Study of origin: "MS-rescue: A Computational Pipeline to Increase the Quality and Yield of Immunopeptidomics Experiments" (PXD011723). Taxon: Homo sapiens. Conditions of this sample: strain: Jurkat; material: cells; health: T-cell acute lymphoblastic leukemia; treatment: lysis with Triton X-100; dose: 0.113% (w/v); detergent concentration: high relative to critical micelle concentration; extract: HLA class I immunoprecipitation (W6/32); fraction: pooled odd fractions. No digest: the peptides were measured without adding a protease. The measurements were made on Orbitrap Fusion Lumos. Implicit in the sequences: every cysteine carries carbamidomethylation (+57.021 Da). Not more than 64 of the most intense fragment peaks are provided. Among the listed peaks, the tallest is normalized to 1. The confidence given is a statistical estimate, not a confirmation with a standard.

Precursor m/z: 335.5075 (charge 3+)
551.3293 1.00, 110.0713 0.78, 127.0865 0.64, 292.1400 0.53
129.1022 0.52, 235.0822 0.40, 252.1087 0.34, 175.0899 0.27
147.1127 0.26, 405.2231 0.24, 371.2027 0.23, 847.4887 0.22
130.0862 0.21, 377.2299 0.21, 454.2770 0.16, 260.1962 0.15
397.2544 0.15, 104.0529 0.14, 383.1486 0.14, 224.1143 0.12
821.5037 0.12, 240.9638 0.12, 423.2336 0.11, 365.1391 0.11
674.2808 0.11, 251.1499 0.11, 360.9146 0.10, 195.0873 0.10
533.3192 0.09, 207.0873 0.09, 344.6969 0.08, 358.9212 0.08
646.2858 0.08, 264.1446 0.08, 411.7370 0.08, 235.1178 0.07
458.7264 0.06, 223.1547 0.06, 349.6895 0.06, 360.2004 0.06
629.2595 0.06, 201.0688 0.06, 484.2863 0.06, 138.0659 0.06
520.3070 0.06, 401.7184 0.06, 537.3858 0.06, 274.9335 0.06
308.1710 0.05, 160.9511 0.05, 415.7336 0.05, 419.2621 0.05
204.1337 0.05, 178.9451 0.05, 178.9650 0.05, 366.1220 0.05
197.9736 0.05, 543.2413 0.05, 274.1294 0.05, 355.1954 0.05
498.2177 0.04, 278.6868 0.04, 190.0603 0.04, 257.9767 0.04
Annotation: 104.05: M immonium; 110.07: H immonium; 129.10: y1-H2O; 130.09: y1-NH3; 147.11: y1; 175.09: a2; 260.20: y2; 292.14: int HPG; 308.17: int GHL; 344.70: y6 2+; 383.15: int MNH; 397.25: y3; 401.72: y7 2+; 405.22: int PGHL; 454.28: y4; 458.73: y8-NH3 2+; 551.33: y5
Suggested sequence: AMNHPGHLK (very strong)
Modifications: none
Molecular formula: C43H69N15O11S
Theoretical neutral mass: 1003.5022 Da
Error: -1.5 ppm
Share of listed intensity explained: 50%
Backbone bonds with an ion: 7 of 8
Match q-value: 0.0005
Source protein: Dihydrofolate reductase (DHFR, P00374)
Position in protein: 125-133
Species: Homo sapiens
Measured neutral mass: 1003.501 Da
Order not shown by the fragments: A1-M2